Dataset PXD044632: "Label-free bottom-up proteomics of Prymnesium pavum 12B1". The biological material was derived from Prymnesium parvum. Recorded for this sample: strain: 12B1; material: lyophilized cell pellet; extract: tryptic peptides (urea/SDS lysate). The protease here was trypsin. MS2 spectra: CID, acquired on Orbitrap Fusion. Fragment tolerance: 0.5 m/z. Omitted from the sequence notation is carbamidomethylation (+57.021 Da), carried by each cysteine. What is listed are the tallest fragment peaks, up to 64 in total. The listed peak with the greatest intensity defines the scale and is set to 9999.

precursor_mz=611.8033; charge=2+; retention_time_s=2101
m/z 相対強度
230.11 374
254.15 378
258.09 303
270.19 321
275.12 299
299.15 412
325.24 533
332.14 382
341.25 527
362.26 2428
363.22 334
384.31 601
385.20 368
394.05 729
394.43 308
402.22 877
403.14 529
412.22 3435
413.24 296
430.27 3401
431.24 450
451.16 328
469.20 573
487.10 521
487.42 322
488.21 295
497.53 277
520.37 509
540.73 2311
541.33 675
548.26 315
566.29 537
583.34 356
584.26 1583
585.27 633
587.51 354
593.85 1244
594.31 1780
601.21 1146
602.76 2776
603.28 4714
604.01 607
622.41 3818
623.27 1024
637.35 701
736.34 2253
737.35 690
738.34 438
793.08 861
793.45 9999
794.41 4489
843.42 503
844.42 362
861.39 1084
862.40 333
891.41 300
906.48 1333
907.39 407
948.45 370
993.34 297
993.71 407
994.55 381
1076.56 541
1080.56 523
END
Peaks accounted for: 275.12 y2; 362.26 y3; 622.41 y5; 736.34 y6; 793.45 y7; 906.48 y8; 1080.56 y10; 540.73 y10 2+; 230.11 b3; 430.27 b5; 601.21 b7; 861.39 b9; 948.45 b10; 1076.56 b11; 258.09 y2-NH3; 299.15 b4-H2O; 412.22 b5-H2O; 469.20 b6-H2O; 583.34 b7-H2O; 584.26 b7-NH3; 843.42 b9-H2O; 402.22 a5; 603.28 prec-H2O 2+; 363.22 y3 13C; 431.24 b5 13C; 585.27 b7-NH3 13C; 623.27 y5 13C; 737.35 y6 13C; 794.41 y7 13C; 862.40 b9 13C; 907.39 y8 13C
Candidates: {"AASSLGNPYSQK": "high, 99%"}
Formula: C52H83N15O19; Monoisotopic mass: 1221.5990 Da; Precursor error: -5.7 ppm; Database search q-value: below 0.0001; Protein match: Non-specific serine/threonine protein kinase (AB1Y20_001967, A0AB34J833); Residues: 540-551; Protein's organism: Prymnesium parvum; Measured neutral mass: 1221.592 Da